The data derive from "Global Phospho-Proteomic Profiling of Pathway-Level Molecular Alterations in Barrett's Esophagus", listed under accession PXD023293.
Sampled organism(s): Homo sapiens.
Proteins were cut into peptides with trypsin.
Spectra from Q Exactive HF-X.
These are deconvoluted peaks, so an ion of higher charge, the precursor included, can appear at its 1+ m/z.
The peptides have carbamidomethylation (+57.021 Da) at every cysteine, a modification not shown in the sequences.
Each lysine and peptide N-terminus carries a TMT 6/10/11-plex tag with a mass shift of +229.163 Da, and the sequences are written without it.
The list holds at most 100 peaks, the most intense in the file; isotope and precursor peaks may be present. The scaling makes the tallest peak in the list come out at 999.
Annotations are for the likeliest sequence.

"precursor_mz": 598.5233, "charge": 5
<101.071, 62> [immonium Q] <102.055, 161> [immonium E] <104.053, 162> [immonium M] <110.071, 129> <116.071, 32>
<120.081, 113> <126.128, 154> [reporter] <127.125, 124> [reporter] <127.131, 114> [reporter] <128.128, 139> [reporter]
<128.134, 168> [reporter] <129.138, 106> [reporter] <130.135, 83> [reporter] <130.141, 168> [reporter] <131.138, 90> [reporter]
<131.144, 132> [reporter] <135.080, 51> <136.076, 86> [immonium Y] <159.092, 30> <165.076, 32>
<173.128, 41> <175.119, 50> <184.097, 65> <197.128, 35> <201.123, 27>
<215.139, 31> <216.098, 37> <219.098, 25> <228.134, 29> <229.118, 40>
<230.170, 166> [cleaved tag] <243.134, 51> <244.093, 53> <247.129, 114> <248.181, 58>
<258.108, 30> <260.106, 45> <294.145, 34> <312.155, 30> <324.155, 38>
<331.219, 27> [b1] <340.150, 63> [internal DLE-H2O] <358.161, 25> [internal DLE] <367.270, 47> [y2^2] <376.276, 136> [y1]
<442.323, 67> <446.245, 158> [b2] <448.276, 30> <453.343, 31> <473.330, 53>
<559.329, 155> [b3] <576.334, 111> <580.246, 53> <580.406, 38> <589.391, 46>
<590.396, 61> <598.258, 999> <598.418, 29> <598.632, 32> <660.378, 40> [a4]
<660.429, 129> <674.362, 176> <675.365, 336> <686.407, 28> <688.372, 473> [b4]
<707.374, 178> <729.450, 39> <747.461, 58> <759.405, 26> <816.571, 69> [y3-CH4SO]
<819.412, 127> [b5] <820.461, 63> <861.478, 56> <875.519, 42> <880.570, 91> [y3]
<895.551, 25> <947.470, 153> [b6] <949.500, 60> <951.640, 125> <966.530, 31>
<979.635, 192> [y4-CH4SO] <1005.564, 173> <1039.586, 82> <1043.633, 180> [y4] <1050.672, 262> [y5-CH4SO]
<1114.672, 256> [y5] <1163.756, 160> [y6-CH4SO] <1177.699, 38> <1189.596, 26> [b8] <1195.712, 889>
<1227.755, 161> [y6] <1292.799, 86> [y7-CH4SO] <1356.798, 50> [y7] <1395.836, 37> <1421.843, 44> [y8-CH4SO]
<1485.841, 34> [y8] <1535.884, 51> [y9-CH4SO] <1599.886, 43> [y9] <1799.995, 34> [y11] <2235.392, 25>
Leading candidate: TDLEMQIESLNEELAYM[Oxidation]KK [99%]
Error: -0.1 ppm; Measured neutral mass: 2987.580 Da; Residues the ladder does not order: I7-E8, S9-L10